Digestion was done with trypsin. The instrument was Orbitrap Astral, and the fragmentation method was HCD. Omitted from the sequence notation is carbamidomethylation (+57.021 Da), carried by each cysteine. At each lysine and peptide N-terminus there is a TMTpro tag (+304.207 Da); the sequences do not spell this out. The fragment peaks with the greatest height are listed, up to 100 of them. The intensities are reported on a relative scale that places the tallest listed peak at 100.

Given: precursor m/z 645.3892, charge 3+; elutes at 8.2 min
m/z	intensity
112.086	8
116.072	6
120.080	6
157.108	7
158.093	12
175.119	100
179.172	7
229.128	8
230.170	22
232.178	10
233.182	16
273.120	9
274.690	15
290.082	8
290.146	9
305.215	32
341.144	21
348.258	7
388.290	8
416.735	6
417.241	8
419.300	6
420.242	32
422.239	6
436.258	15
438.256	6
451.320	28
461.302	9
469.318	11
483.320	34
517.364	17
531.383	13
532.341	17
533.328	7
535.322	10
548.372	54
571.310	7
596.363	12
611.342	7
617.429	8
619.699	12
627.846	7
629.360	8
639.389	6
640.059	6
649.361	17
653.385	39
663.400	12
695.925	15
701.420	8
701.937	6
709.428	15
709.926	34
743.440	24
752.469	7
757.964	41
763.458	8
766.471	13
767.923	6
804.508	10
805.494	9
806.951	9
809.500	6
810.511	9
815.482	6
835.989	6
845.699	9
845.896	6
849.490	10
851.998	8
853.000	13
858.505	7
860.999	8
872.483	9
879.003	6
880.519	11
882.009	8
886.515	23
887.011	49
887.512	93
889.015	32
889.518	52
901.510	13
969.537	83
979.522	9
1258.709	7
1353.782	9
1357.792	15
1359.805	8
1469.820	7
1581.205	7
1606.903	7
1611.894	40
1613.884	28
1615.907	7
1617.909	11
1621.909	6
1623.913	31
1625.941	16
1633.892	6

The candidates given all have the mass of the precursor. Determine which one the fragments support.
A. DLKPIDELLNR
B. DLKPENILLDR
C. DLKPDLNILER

B, sequence DLKPENILLDR.

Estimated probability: 0.99
Ions assigned:
112.086	R-NH3 immonium
157.108	y1-H2O
158.093	y1-NH3
175.119	y1
273.120	y2-NH3
290.146	y2
305.215	tag ion
341.144	PEN internal
420.242	b1
483.320	b3²⁺
533.328	b2
596.363	b5²⁺
639.389	p-H2O³⁺
653.385	b6²⁺
701.420	y9²⁺
709.926	b7²⁺
743.440	y6
757.964	y10²⁺
766.471	b8²⁺
872.483	y7
880.519	b10²⁺
969.537	y8